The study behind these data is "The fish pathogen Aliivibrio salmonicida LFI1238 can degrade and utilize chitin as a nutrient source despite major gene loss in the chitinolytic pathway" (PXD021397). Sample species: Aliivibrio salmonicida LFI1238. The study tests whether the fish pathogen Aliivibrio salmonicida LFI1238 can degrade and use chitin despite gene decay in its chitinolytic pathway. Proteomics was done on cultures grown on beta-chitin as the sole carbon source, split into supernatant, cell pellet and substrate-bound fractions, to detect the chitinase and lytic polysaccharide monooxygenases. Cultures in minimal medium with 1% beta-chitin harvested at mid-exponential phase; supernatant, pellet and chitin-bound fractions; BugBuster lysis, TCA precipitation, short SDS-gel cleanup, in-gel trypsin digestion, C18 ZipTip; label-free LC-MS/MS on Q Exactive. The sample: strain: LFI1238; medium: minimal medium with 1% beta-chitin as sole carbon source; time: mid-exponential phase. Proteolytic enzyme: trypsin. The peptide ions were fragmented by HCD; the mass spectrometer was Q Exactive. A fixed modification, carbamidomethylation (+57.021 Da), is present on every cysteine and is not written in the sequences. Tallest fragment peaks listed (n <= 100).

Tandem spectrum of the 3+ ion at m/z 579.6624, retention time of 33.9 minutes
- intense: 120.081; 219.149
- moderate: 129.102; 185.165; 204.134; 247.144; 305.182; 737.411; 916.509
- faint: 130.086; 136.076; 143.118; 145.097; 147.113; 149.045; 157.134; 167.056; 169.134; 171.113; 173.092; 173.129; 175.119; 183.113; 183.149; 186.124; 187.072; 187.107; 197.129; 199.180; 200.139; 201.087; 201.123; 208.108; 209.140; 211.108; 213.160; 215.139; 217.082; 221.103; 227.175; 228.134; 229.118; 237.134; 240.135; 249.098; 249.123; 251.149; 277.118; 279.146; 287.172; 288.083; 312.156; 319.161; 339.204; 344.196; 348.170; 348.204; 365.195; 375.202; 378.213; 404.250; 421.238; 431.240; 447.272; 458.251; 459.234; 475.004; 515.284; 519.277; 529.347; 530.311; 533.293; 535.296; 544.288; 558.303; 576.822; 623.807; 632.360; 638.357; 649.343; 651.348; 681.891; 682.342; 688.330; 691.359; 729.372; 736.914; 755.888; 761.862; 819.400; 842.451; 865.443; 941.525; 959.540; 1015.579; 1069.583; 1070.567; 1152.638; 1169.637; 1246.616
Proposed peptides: {"FVQPIHVGNLVEVTGK": "very strong"}
Calculated mass: 1735.9621 Da; Intensity explained: 66%; Cleavages seen: 11 of 15; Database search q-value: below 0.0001; Source protein: Thioesterase (VSAL_I1334, B6EKD5); Species: Aliivibrio salmonicida
Peaks accounted for: 147.113 is y1 | 204.134 is y2 | 305.182 is y3 | 404.250 is y4 | 533.293 is y5 | 632.360 is y6 | 916.509 is y9 | 1015.579 is y10 | 1152.638 is y11 | 576.822 is y11^2+ | 681.891 is y13^2+ | 247.144 is b2 | 375.202 is b3 | 129.102 is y1-H2O | 130.086 is y1-NH3 | 186.124 is y2-H2O | 187.107 is y2-NH3 | 287.172 is y3-H2O | 515.284 is y5-H2O | 421.238 is y8-H2O^2+ | 736.914 is y14-H2O^2+ | 737.411 is y14-NH3^2+ | 219.149 is a2 | 173.129 is internal VT-CO | 183.113 is internal VT-H2O | 185.165 is internal LV-CO | 200.139 is internal VQ-CO | 201.123 is internal VT | 209.140 is internal HV-CO | 211.108 is internal VE-H2O | 213.160 is internal LV | 228.134 is internal VQ | 229.118 is internal VE | 237.134 is internal HV | 251.149 is internal IH | 339.204 is internal QPI | 348.204 is internal PIH | 447.272 is internal PIHV | 120.081 is imm(F)